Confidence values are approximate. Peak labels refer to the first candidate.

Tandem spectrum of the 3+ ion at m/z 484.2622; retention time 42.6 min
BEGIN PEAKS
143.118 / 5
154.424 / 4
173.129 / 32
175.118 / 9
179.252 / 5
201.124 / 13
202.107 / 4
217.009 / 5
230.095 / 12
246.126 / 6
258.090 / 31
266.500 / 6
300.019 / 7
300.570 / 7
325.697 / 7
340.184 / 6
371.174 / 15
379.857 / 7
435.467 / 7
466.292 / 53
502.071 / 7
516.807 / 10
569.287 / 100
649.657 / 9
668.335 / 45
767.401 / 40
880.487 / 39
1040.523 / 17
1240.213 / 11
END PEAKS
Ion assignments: 175.118 -> y(1), 668.335 -> y(5), 767.401 -> y(6), 880.487 -> y(7), 1040.523 -> y(8), 569.287 -> y(9)++, 201.124 -> b(2), 173.129 -> a(2), 230.095 -> internal PC[Carbamidomethyl]-CO, 258.090 -> internal PC[Carbamidomethyl], 371.174 -> internal IPC[Carbamidomethyl]
Best match: LSIPC[Carbamidomethyl]IVSDYKR [very strong]
PTMs: carbamidomethylation on C5
Mass error: -0.1 ppm
Explained intensity: 68%
Bonds covered: 7 of 11
From protein: Probable alpha,alpha-trehalose-phosphate synthase [UDP-forming] 7 (TPS7, Q9LMI0)
Residues: 571-582
Organism: Arabidopsis thaliana
Neutral mass: 1449.765 Da
Residues whose order the peaks leave open: L1-S2, S8-K11

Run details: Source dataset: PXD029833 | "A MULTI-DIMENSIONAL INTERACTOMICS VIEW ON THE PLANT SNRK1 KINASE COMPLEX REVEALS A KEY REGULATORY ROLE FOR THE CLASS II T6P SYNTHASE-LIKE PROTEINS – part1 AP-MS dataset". This sample is of Arabidopsis thaliana origin. Enzyme used for proteolysis: trypsin.